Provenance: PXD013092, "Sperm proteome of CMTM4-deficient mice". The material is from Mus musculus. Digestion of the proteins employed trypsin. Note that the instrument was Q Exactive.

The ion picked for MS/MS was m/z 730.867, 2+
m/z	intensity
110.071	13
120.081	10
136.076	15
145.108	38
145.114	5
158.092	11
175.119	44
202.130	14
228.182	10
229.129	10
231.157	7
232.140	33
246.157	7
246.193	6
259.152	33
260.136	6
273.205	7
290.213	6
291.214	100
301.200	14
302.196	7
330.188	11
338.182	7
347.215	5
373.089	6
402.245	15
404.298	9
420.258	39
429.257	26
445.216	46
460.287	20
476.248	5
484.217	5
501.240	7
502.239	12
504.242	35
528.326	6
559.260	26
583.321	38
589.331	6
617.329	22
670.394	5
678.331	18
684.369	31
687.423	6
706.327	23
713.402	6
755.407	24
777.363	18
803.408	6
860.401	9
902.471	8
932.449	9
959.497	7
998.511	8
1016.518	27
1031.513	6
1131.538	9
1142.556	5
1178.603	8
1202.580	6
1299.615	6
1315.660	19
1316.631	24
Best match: (itraq4)-NADGGFATYEK(itraq4) - 99%
Modified residues: an iTRAQ 4-plex tag on the N-terminus and an iTRAQ 4-plex tag on K11
Intensity explained: 57%
Source protein: Lanosterol synthase (Lss, Q8BLN5)
Organism: Mus musculus
Precursor neutral mass: 1459.719 Da
Order not fixed by the main ion series: none
Peaks accounted for:
291.214  y1+
445.216  b3+
420.258  y2+
145.108  cleaved tag
583.321  y3+
259.152  b1+
684.369  y4+
1016.518  y8+
559.260  b5+
755.407  y5+
706.327  b6+
678.331  a6+
777.363  b7+
136.076  immonium Y
402.245  y2-H2O+
502.239  b4+
330.188  b2+
120.081  immonium F
860.401  b8-H2O+
1131.538  y9+
902.471  y6+
998.511  y8-H2O+
959.497  y7+
231.157  a1+
273.205  y1-H2O+
302.196  a2+
1202.580  y10+